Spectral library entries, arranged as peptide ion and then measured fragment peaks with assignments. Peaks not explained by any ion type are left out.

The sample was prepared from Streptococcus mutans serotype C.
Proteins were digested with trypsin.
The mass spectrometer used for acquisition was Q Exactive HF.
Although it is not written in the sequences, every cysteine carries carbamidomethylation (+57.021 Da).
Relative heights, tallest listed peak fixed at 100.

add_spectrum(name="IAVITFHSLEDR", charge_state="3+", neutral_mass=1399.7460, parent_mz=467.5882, ions=[(102.055, 16, "imm. E"), (110.072, 62, "imm. H"), (120.081, 49, "imm. F"), (143.118, 30, "internal-AV-CO"), (157.133, 79, "a2"), (158.092, 9, "y1-NH3"), (171.113, 30, "internal-AV"), (175.120, 91, "y1"), (183.113, 7, "internal-SL-H2O"), (185.128, 64, "b2"), (185.165, 42, "internal-VI-CO"), (187.144, 10, "internal-IT-CO"), (197.130, 8, "internal-IT-H2O"), (201.123, 26, "internal-SL"), (213.160, 22, "internal-VI"), (215.138, 19, "internal-IT"), (284.196, 9, "b3"), (285.133, 10, "internal-FH"), (290.145, 25, "y2"), (369.678, 7, "y6-H2O²⁺"), (378.685, 51, "y6²⁺"), (452.221, 22, "y7²⁺"), (502.743, 34, "y8²⁺"), (532.271, 22, "y4"), (559.286, 30, "y9²⁺"), (619.302, 100, "y5"), (739.333, 6, "y6-NH3"), (756.363, 79, "y6"), (903.428, 53, "y7"), (1004.478, 85, "y8"), (1117.555, 27, "y9")])
Posterior probability: 0.99

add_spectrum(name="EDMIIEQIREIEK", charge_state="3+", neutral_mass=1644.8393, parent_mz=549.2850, ions=[(129.102, 86, "y1-H2O"), (130.086, 70, "y1-NH3"), (147.113, 74, "y1"), (215.138, 36, "internal-IE-CO"), (217.082, 17, "a2"), (227.065, 19, "b2-H2O"), (243.133, 37, "internal-IE"), (245.076, 51, "b2"), (258.144, 38, "y2-H2O"), (276.155, 15, "y2"), (358.105, 17, "b3-H2O"), (458.265, 17, "y7²⁺"), (471.196, 12, "b4-H2O"), (522.784, 44, "y8²⁺"), (579.329, 100, "y9²⁺"), (635.870, 19, "y10²⁺"), (636.371, 20, "y10²⁺+i"), (674.387, 20, "y5"), (787.455, 50, "y6"), (915.514, 43, "y7"), (1026.543, 12, "y8-H2O"), (1027.543, 14, "y8-NH3"), (1044.561, 79, "y8"), (1157.637, 36, "y9")])
Posterior probability: 0.99

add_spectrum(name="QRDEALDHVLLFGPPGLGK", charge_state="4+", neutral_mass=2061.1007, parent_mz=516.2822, ions=[(143.118, 17, "internal-GL-CO"), (147.113, 18, "y1"), (155.082, 20, "internal-GP"), (171.113, 4, "internal-GL"), (185.129, 4, "internal-AL"), (186.124, 4, "y2-H2O"), (204.134, 22, "y2"), (253.093, 9, "internal-DH"), (268.165, 10, "internal-PGL"), (284.676, 16, "y6²⁺"), (317.218, 9, "y3"), (325.187, 10, "internal-PGLG"), (374.239, 16, "y4"), (422.238, 9, "internal-PPGLG"), (471.292, 80, "y5"), (474.220, 4, "b8-H2O²⁺"), (474.713, 14, "b8-NH3²⁺"), (483.224, 100, "b8²⁺"), (532.760, 74, "b9²⁺"), (568.345, 28, "y6"), (580.297, 4, "b10-H2O²⁺"), (589.301, 49, "b10²⁺"), (625.368, 31, "y7"), (645.849, 22, "b11²⁺"), (713.354, 8, "b6"), (772.440, 12, "y8"), (828.383, 54, "b7"), (965.434, 12, "b8")])
Posterior probability: 0.99

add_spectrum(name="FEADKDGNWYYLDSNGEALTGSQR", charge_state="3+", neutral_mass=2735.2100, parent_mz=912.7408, ions=[(249.122, 41, "a2"), (249.158, 15, "internal-YL-CO"), (277.117, 43, "b2"), (277.151, 10, "internal-YL"), (447.230, 47, "y4"), (548.276, 88, "y5"), (661.359, 58, "y6"), (732.399, 100, "y7"), (861.448, 26, "y8"), (877.365, 17, "b8"), (918.458, 77, "y9"), (1015.471, 8, "y10-NH3"), (1032.501, 43, "y10"), (1046.426, 14, "b9-NH3"), (1063.446, 37, "b9"), (1102.496, 20, "y11-NH3"), (1119.532, 71, "y11"), (1209.470, 16, "b10-NH3"), (1217.533, 24, "b22²⁺"), (1226.514, 29, "b10"), (1234.558, 89, "y12"), (1330.604, 14, "y13-NH3"), (1347.640, 48, "y13"), (1389.554, 16, "b11"), (1493.660, 8, "y14-NH3"), (1510.723, 27, "y14")])
Posterior probability: 0.99

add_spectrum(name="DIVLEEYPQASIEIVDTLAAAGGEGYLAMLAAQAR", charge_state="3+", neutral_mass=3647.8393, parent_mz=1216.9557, ions=[(328.186, 54, "b3"), (342.204, 8, "internal-VLE"), (372.176, 11, "internal-LEE"), (374.216, 9, "y3"), (441.270, 13, "b4"), (445.253, 32, "y4"), (516.290, 36, "y5"), (542.319, 7, "a5"), (570.311, 12, "b5"), (629.376, 12, "y6"), (699.358, 42, "b6"), (760.410, 31, "y7"), (831.446, 37, "y8"), (862.409, 28, "b7"), (944.529, 30, "y9"), (1107.593, 22, "y10"), (1164.617, 67, "y11"), (1293.685, 9, "y12"), (1350.671, 43, "y13"), (1407.712, 100, "y14"), (1478.735, 42, "y15"), (1549.792, 38, "y16"), (1620.801, 26, "y17"), (1621.801, 34, "y17+i")])
Posterior probability: 0.99